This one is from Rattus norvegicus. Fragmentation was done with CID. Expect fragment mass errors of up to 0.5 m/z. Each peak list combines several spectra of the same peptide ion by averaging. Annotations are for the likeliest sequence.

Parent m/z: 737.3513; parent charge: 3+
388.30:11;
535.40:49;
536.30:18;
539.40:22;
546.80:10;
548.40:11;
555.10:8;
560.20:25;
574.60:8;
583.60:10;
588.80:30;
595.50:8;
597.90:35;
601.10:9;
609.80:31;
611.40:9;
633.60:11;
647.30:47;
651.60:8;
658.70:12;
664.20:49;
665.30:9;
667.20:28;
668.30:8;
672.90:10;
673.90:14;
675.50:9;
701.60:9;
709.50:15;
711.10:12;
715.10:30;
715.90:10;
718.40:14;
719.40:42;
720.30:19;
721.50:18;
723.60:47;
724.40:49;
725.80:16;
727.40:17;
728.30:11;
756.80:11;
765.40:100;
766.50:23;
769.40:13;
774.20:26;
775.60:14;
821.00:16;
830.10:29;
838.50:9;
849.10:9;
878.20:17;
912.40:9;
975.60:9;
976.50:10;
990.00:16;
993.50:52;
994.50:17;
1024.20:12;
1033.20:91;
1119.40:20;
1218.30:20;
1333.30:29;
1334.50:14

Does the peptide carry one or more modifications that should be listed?
Yes. To be listed: carbamidomethylation on C6.

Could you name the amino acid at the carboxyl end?
It is lysine (K).

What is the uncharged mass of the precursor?
2209.032 Da, i.e. (m/z − 1.00728) × 3.

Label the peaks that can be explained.
* 388.30 = y3 +QLK
* 535.40 = y4 +F
* 664.20 = y5 +E
* 765.40 = y6 +T
* 546.80 = y9(2+) +VNI
* 725.80 = y12(2+) +TQE
* 849.10 = y14(2+) +C[Carbamidomethyl]S
* 1119.40 = b10
* 560.20 = b10(2+)
* 1218.30 = b11 +V
* 609.80 = b11(2+)
* 723.60 = b13(2+) +NI
* 774.20 = b14(2+) +T
* 838.50 = b15(2+) +E
* 647.30 = y5-NH3
* 536.30 = y4 M+1
* 665.30 = y5 M+1
* 766.50 = y6 M+1

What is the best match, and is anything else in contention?
LDNNGC[Carbamidomethyl]STQEVNITEFQLK
ID confidence: very strong, 99%

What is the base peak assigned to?
The signal at m/z 765.40 corresponds to y6, namely the last 6 residues (TEFQLK), charge 1+.

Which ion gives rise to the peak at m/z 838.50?
Peak at m/z 838.50, assigned b15(2+): the first 15 residues (LDNNGCSTQEVNITE), charge 2+.

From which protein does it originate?
Alpha-1-inhibitor 3 (A1i3, P14046), residues 290 to 308; number of other genes with the same peptide: 2.